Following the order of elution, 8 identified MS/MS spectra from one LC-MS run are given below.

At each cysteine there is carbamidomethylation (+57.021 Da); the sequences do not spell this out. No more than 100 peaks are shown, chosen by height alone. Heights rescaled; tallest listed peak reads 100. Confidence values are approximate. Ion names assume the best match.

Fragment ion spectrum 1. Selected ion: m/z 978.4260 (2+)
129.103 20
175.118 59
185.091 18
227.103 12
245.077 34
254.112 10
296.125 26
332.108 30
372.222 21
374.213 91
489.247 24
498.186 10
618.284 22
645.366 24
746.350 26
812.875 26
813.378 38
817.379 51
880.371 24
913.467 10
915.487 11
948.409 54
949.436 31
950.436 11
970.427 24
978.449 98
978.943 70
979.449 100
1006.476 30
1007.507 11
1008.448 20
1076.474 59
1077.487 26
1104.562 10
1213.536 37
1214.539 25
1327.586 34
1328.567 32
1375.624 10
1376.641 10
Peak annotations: 175.118 = y1 +R, 374.213 = y3 +AQ, 489.247 = y4 +D, 618.284 = y5 +E, 746.350 = y6 +Q, 817.379 = y7 +A, 948.409 = y8 +M, 1076.474 = y9 +Q, 1213.536 = y10 +H, 1327.586 = y11 +N, 812.875 = y14^2 +PSI, 245.077 = b2 +DE, 332.108 = b3 +S, 880.371 = b8, 1008.448 = b9 +Q, 498.186 = b5-18, 185.091 = int. SP, 813.378 = y14^2+i, 1214.539 = y10+i
First choice: DESPSINHQMAQEDAQR
Reliability: 0.99
Molecular formula: C77H122N26O32S | Bonds covered: 12 of 16 | Organism: Rattus norvegicus

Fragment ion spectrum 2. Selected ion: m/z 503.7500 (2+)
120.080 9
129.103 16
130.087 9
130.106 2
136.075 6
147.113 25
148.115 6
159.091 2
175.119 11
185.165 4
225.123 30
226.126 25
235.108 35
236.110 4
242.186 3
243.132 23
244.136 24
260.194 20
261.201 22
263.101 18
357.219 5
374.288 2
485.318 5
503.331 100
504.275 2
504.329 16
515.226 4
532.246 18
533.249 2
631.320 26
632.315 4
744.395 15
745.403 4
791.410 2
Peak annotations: 175.119 = y1 +R, 532.246 = y4 +NQD, 631.320 = y5 +V, 744.395 = y6 +L, 263.101 = b2 +DF, 235.108 = a2, 120.080 = imm. F, 236.110 = a2+i, 533.249 = y4+i, 745.403 = y6+i
First choice: DFLVNQDR
Reliability: 0.98
Molecular formula: C43H67N13O15 | Bonds covered: 4 of 7

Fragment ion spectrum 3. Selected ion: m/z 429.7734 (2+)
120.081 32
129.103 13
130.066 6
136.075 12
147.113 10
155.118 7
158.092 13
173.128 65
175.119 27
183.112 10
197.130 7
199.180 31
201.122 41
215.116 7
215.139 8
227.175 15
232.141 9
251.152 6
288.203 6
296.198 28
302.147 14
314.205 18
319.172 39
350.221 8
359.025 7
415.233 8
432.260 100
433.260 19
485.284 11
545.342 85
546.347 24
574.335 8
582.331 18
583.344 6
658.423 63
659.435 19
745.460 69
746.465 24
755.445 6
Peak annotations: 175.119 = y1 +R, 232.141 = y2 +G, 319.172 = y3 +S, 432.260 = y4 +L, 545.342 = y5 +L, 658.423 = y6 +L, 745.460 = y7 +S, 201.122 = b2 +LS, 314.205 = b3 +L, 158.092 = y1-17, 215.116 = y2-17, 302.147 = y3-17, 415.233 = y4-17, 183.112 = b2-18, 296.198 = b3-18, 173.128 = a2, 199.180 = int. LL-28, 227.175 = int. LL, 433.260 = y4+i, 546.347 = y5+i, 746.465 = y7+i
First choice: LSLLLSGR
Reliability: 0.99
Molecular formula: C38H71N11O11 | Bonds covered: 7 of 7 | Organism: Rattus norvegicus

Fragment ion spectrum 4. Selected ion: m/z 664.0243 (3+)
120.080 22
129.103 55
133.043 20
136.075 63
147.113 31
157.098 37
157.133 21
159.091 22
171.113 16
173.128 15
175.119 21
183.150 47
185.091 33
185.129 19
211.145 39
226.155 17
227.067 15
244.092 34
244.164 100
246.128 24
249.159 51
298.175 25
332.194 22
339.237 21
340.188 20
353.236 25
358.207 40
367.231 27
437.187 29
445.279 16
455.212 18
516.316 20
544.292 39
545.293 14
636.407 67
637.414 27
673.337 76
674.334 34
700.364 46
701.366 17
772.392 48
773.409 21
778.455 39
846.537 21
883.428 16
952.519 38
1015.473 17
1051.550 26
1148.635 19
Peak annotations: 147.113 = y1 +K, 244.164 = y2 +P, 358.207 = y3 +N, 544.292 = y4 +W, 673.337 = y5 +E, 772.392 = y6 +V, 1015.473 = y8 +DQ, 185.091 = b2 +SP, 298.175 = b3 +L, 636.407 = b6 +KPL, 367.231 = b7^2 +P, 846.537 = b8 +L, 129.103 = y1-18, 226.155 = y2-18, 883.428 = y7-17, 157.098 = a2, 183.150 = int. PL-28, 211.145 = int. PL, 244.092 = int. DQ, 339.237 = int. PLK, 340.188 = int. PLE, 455.212 = int. PLED, 159.091 = imm. W, 545.293 = y4+i, 637.414 = b6+i, 674.334 = y5+i
First choice: SPLKPLPLEDQVEWNPK
Reliability: 0.99
Molecular formula: C92H144N22O27 | Bonds covered: 12 of 16 | Organism: Rattus norvegicus

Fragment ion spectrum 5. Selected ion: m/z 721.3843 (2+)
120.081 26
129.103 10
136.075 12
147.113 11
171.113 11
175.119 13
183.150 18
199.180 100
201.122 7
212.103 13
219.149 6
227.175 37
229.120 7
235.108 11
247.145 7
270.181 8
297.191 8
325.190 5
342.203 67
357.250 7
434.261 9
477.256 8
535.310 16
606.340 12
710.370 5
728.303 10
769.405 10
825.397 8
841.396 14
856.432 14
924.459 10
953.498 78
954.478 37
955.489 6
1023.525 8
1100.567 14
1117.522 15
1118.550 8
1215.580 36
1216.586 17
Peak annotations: 147.113 = y1 +K, 434.261 = y4 +SSI, 535.310 = y5 +T, 606.340 = y6 +A, 769.405 = y7 +Y, 856.432 = y8 +S, 953.498 = y9 +P, 477.256 = y9^2, 1100.567 = y10 +F, 1215.580 = y11 +D, 227.175 = b2 +LI, 342.203 = b3 +D, 129.103 = y1-18, 199.180 = a2, 201.122 = int. SI, 229.120 = int. ID, 235.108 = int. YA, 120.081 = imm. F, 136.075 = imm. Y, 1216.586 = y11+i
First choice: LIDFPSYATSSIK
Reliability: 0.99
Molecular formula: C67H104N14O21 | Bonds covered: 9 of 12

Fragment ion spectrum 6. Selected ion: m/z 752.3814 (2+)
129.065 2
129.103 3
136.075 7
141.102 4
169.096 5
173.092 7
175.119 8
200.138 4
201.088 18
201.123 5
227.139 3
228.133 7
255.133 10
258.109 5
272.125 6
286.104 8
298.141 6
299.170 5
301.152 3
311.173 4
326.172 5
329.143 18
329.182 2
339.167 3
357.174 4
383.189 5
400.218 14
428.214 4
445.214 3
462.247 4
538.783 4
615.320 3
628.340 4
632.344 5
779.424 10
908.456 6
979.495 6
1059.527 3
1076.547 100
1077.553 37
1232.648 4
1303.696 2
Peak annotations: 175.119 = y1 +R, 462.247 = y3 +WT, 632.344 = y5 +GI, 779.424 = y6 +F, 908.456 = y7 +E, 979.495 = y8 +A, 1076.547 = y9 +P, 538.783 = y9^2, 1232.648 = y11 +GV, 1303.696 = y12 +A, 201.088 = b2 +AE, 272.125 = b3 +A, 329.143 = b4 +G, 428.214 = b5 +V, 445.214 = y3-17, 615.320 = y5-17, 1059.527 = y9-17, 173.092 = a2, 301.152 = a4, 400.218 = a5, 129.065 = int. AG, 141.102 = int. PA-28, 169.096 = int. PA, 228.133 = int. AGV, 258.109 = int. EAG, 298.141 = int. PAE, 357.174 = int. EAGV, 1077.553 = y9+i
First choice: AEAGVPAEFGIWTR
Reliability: 0.99
Molecular formula: C69H102N18O20 | Bonds covered: 10 of 13 | Organism: Rattus norvegicus

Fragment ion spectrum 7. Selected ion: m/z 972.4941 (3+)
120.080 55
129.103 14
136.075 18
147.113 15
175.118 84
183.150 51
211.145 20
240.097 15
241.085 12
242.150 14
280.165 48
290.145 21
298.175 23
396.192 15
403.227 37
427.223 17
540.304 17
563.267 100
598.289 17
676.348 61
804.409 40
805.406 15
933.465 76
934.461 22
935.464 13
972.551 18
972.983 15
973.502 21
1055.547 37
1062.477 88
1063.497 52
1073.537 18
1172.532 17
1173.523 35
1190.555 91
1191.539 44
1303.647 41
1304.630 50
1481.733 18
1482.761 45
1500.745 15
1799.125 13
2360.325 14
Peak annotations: 175.118 = y1 +R, 290.145 = y2 +D, 403.227 = y3 +L, 563.267 = y4 +C, 676.348 = y5 +L, 804.409 = y6 +Q, 933.465 = y7 +E, 1062.477 = y8 +E, 1190.555 = y9 +Q, 1303.647 = y10 +L, 1073.537 = b12, 1172.532 = y9-18, 1173.523 = y9-17, 598.289 = b7-18, 1055.547 = b12-18, 1481.733 = b16-18, 183.150 = int. LP-28, 211.145 = int. LP, 242.150 = int. LQ, 280.165 = int. SLP-18, 298.175 = int. SLP, 540.304 = int. PLSEL, 805.406 = y6+i, 934.461 = y7+i, 935.464 = y7+2i
First choice: GEGTGTLGSISLPLSELLQEEQLCLDR
Reliability: 0.90
Molecular formula: C123H207N33O46S | Bonds covered: 11 of 26 | Organism: Rattus norvegicus

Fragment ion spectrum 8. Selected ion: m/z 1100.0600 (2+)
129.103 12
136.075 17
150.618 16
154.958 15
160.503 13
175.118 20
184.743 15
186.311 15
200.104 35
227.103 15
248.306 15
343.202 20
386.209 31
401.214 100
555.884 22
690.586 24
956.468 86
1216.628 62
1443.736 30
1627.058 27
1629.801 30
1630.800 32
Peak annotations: 175.118 = y1 +R, 401.214 = y3 +PE, 956.468 = y8, 1216.628 = y10 +FL, 1443.736 = y12 +NL, 1629.801 = y13 +W, 200.104 = b2 +AQ, 227.103 = int. PE, 1630.800 = y13+i
First choice: AQAEGLWNLFLPLETDPER
Reliability: 0.90
Molecular formula: C100H151N25O31 | Bonds covered: 7 of 18 | Organism: Rattus norvegicus

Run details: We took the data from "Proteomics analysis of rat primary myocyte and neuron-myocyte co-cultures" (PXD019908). Species: Rattus norvegicus. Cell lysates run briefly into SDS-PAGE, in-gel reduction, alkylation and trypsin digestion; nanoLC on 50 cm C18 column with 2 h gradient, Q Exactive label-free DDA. Recorded for this sample: material: neonatal cardiomyocyte and sympathetic neuron co-culture cells; treatment: co-culture with sympathetic stellate neurons. The peptides result from digestion with trypsin. Spectrometer: Q Exactive.